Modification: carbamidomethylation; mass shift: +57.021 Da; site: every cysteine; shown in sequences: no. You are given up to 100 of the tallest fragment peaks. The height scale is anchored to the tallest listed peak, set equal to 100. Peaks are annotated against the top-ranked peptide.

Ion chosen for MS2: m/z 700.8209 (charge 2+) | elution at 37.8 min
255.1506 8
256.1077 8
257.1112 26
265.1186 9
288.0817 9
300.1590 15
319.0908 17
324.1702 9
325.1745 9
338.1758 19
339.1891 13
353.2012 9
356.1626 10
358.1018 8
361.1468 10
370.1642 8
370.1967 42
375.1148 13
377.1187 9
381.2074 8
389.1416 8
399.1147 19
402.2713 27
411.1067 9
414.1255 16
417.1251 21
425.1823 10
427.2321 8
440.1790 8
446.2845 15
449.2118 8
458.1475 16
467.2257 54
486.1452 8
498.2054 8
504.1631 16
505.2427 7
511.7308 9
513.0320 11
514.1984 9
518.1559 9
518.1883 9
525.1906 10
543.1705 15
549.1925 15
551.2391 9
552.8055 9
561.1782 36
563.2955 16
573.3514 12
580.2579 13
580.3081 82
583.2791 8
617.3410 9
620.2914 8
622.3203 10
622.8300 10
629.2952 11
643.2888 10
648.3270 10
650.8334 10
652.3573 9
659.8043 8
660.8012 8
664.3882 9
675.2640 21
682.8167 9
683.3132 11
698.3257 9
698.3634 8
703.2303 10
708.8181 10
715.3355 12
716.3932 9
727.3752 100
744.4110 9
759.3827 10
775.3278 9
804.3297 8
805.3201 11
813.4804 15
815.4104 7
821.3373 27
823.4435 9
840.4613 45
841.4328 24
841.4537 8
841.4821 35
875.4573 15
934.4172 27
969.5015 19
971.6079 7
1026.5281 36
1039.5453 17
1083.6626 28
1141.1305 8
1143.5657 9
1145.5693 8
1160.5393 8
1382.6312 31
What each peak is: y3+ 467.2257 | y4+ 580.3081 | y5+ 727.3752 | y6+ 840.4613 | y7+ 969.5015 | y8+ 1026.5281 | b4+ 375.1148 | b6+ 561.1782 | b8+ 821.3373 | b9+ 934.4172 | y3-H2O+ 449.2118 | y6-NH3+ 823.4435 | b5-H2O+ 414.1255 | b6-H2O+ 543.1705 | int. DDG 288.0817 | int. DDGE 417.1251
Matches:
  GSDDGELFLEYR (prob. 0.99)
Modifications: none; Formula: C61H89N15O23; Calculated monoisotopic mass: 1399.6256 Da; Mass error: +1.2 ppm; Matched intensity: 34%; Bonds covered: 6 of 11; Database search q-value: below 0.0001; Organism: Brucella abortus; Neutral mass: 1399.627 Da

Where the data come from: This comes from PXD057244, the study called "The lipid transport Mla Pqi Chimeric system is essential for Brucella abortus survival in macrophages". The analysed material came from Brucella abortus. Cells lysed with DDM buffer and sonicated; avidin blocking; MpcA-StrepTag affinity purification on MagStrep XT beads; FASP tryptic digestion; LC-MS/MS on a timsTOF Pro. Sample conditions: material: cell lysate; extract: Strep-tag affinity pull-down of MpcA (MagStrep XT beads). The digestion used trypsin. Mass spectrometer: timsTOF Pro.